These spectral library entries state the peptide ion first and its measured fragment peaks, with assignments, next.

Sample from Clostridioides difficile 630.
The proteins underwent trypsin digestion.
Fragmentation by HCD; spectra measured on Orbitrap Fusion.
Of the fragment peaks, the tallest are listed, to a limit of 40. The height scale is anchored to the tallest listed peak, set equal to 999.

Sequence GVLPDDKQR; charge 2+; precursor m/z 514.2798
{157.0970, 167} = b2; {162.0905, 79}; {173.4281, 96}; {173.4468, 178}; {175.1182, 64} = y1
{185.0922, 31} = PD-28 internal; {213.0857, 48} = PD internal; {225.1589, 44}; {228.3163, 32}; {270.1810, 35} = b3
{328.1274, 31}; {343.9482, 32}; {371.1789, 35} = y6-17^2+; {379.6930, 691} = y6^2+; {400.2383, 32}
{431.2741, 131} = y3; {436.2336, 90} = y7^2+; {451.5011, 32}; {485.3259, 49}; {496.2331, 36}
{518.2531, 35}; {546.3015, 224} = y4; {575.2705, 50}; {585.9247, 32}; {661.3251, 250} = y5
{704.1056, 37}; {707.5593, 33}; {741.3572, 50} = y6-17; {749.3297, 83}; {758.3789, 999} = y6
{758.4995, 20}; {871.4601, 125} = y7
Estimated confidence: confident, 99%

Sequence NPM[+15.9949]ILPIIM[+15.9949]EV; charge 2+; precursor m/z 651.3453
{168.0048, 104}; {173.4302, 999}; {173.4495, 705}; {180.1037, 144}; {229.1202, 258} = y2-18
{245.0959, 107}; {277.0868, 277}; {286.1481, 124}; {359.1400, 195} = b3; {442.2308, 124}
{471.2648, 144} = PM[+15.9949]IL internal; {472.2237, 238} = b4; {585.3080, 402} = b5; {795.4551, 257}; {908.5303, 133} = b8
{924.2786, 127}; {975.8616, 113}
Estimated confidence: confident, 99%

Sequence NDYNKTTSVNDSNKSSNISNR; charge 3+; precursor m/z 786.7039
{149.4340, 81}; {149.4446, 160}; {149.4552, 286}; {149.4679, 679}; {149.4799, 290}
{149.4911, 127}; {173.4348, 441}; {175.1192, 91} = y1; {184.0712, 95}; {202.0821, 161} = a2
{226.1180, 168}; {230.0774, 439} = b2; {243.1449, 163} = NK internal; {376.1133, 79} = b3-17; {376.1938, 238} = y3
{393.1408, 237} = b3; {453.2426, 77} = y8^2+; {489.2819, 77} = y4; {507.1827, 80} = b4; {553.7819, 93} = y10^2+
{603.3209, 123} = y5; {659.8080, 72} = y12-17^2+; {668.3186, 118} = y12^2+; {690.3548, 393} = y6; {761.3676, 134} = y14^2+
{777.3871, 999} = y7; {781.0255, 120} = precursor-17^3+; {811.8872, 166} = y15^2+; {853.9129, 129} = y16-17^2+; {854.4033, 96}
{862.4204, 247} = y16^2+; {905.4722, 222} = y8; {926.4564, 162} = y17^2+; {983.9808, 107}; {1019.5278, 117} = y9
{1023.4802, 84} = b9; {1106.5518, 157} = y10; {1107.5690, 76}; {1221.5758, 110} = y11; {1335.6208, 174} = y12
Estimated confidence: confident, 99%